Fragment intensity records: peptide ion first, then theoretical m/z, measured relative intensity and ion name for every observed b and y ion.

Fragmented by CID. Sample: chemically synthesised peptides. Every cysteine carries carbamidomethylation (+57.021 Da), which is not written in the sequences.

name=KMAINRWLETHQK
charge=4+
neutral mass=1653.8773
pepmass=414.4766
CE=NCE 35
m/z | relative abundance | assignment
--- | --- | ---
138.082 | 1 | y3+++
138.089 | 1 | y2++
147.113 | 2 | y1
166.094 | 1 | b3++
171.764 | 1 | y4+++
206.619 | 7 | y3++
252.473 | 1 | y6+++
257.143 | 94 | y4++
260.143 | 1 | b2
275.171 | 7 | y2
321.664 | 2 | y5++
331.180 | 2 | b3
338.529 | 1 | b8+++
357.708 | 2 | b6++
378.206 | 3 | y6++
381.543 | 1 | b9+++
404.548 | 1 | y9+++
415.225 | 1 | b10+++
442.242 | 14 | y10+++
444.264 | 2 | b4
450.747 | 4 | b7++
460.912 | 7 | b11+++
465.921 | 50 | y11+++
471.246 | 2 | y7++
507.289 | 8 | b8++
509.601 | 100 | y12+++
513.278 | 18 | y4
549.296 | 5 | y8++
558.307 | 2 | b5
571.811 | 52 | b9++
606.318 | 26 | y9++
622.334 | 3 | b10++
642.321 | 10 | y5
662.860 | 45 | y10++
690.864 | 3 | b11++
698.378 | 40 | y11++
714.408 | 1 | b6
755.405 | 3 | y6
763.898 | 1 | y12++
900.487 | 1 | b7
941.484 | 1 | y7
1013.571 | 1 | b8
1097.585 | 1 | y8

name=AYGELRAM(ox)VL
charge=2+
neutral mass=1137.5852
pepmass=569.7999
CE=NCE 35
m/z | relative abundance | assignment
--- | --- | ---
231.170 | 12 | y2
235.108 | 10 | b2
292.129 | 4 | b3
303.176 | 1 | y5++
378.206 | 4 | y3
381.201 | 1 | b7++
421.172 | 8 | b4
424.239 | 1 | y7++
449.243 | 6 | y4
452.750 | 7 | y8++
454.718 | 25 | b8++
504.253 | 100 | b9++
534.256 | 14 | b5
534.281 | 14 | y9++
605.344 | 15 | y5
690.357 | 11 | b6
718.428 | 21 | y6
761.394 | 5 | b7
847.471 | 4 | y7
904.492 | 43 | y8
908.429 | 33 | b8
1007.498 | 6 | b9
1067.555 | 1 | y9

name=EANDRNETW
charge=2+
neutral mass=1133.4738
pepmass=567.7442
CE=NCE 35
m/z | relative abundance | assignment
--- | --- | ---
201.087 | 3 | b2
205.097 | 73 | y1
306.145 | 66 | y2
315.130 | 2 | b3
350.654 | 1 | b6++
353.169 | 1 | y5++
410.683 | 1 | y6++
415.175 | 1 | b7++
430.157 | 3 | b4
435.187 | 3 | y3
465.699 | 21 | b8++
467.704 | 10 | y7++
503.223 | 3 | y8++
586.258 | 5 | b5
700.301 | 5 | b6
705.331 | 7 | y5
820.358 | 6 | y6
829.344 | 41 | b7
930.391 | 100 | b8
934.401 | 14 | y7
1005.438 | 1 | y8